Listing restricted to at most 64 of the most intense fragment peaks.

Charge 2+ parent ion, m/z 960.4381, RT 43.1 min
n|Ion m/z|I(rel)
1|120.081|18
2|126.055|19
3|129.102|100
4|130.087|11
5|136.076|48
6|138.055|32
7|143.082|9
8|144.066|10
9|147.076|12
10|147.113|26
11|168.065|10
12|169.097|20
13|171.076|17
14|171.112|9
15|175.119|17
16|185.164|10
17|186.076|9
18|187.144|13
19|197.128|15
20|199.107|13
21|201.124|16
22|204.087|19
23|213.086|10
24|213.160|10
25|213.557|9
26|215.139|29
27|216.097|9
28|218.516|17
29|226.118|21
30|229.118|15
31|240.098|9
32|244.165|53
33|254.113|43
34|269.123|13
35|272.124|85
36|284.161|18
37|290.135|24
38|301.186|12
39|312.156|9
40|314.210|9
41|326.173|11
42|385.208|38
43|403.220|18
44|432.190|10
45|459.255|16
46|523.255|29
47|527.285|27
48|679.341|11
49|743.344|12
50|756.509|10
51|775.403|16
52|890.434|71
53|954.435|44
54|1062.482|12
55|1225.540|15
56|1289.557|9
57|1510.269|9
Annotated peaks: 147.113: y1+ +K, 523.255: y5+, 743.344: y7+ +GY, 954.435: y9+ +PN, 1289.557: y12+ +YGD, 290.135: b3+ +TST, 403.220: b4+ +L, 129.102: y1-H2O+, 130.087: y1-NH3+, 201.124: y2-NH3+, 301.186: y3-CH4SO+, 459.255: y5-CH4SO+, 679.341: y7-CH4SO+, 890.434: y9-CH4SO+, 1062.482: y11-CH4SO+, 171.076: b2-H2O+, 272.124: b3-H2O+, 385.208: b4-H2O+, 269.123: PNG internal, 314.210: TLV internal, 432.190: PNGY internal, 136.076: immonium Y
Possible peptides:
#1 TSTLVEYGDPNGYSAM(ox)AK: 90%
Modifications: oxidation on M16
Formula: C82H126N20O31S
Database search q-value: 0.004
Precursor neutral mass: 1918.862 Da

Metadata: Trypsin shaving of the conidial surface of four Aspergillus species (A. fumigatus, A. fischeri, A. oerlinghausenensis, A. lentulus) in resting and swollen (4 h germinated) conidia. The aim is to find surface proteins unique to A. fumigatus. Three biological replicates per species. Recorded for this sample: material: conidial surface peptides (trypsin shaving); medium: potato dextrose agar. The protease here was trypsin. The mass spectrometer used for acquisition was Q Exactive HF.